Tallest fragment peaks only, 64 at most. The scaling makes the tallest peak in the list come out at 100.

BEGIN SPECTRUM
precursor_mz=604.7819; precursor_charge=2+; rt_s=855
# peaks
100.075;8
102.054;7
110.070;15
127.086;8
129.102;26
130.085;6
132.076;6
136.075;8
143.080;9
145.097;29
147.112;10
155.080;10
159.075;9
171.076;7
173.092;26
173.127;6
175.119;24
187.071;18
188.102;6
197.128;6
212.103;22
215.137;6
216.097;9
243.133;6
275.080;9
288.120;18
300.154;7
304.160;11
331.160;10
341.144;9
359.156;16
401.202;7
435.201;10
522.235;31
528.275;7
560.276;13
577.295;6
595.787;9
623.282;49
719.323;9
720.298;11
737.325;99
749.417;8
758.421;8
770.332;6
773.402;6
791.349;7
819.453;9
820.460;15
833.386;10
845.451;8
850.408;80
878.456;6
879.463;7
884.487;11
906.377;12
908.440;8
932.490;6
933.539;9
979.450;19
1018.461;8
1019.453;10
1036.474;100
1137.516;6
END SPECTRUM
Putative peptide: ATGELNTSMER
Conf.: near certain, 99%
Formula: C47H81N15O20S
Monoisotopic mass: 1207.5503 Da
Precursor mass error: -0.9 ppm
Share of listed intensity explained: 70%
Protein: Flagellin A (flaA, P0C6C3)
Residues: 21-31
Measured neutral mass: 1207.549 Da
Identified fragments: 102.054: imm(E) | 145.097: a_2 | 155.080: b_2-H2O | 159.075: internal TG | 173.092: b_2 | 175.119: y_1 | 187.071: internal GE | 188.102: internal NT-CO | 212.103: b_3-H2O | 215.137: internal EL-CO | 216.097: internal NT | 243.133: internal EL | 288.120: internal TGE | 300.154: internal GEL | 304.160: y_2 | 331.160: a_4 | 341.144: b_4-H2O | 359.156: b_4 | 401.202: internal TGEL | 435.201: y_3 | 522.235: y_4 | 623.282: y_5 | 720.298: y_6-NH3 | 737.325: y_6 | 833.386: y_7-NH3 | 850.408: y_7 | 979.450: y_8 | 1018.461: y_9-H2O | 1019.453: y_9-NH3 | 1036.474: y_9 | 1137.516: y_10

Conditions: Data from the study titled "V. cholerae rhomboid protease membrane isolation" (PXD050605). Origin (species): Vibrio cholerae O1 biovar El Tor str. N16961. The sample: strain: N16961; material: membrane fraction; fraction: gel band 10. Protease: trypsin. Acquisition was done on Orbitrap Fusion Lumos.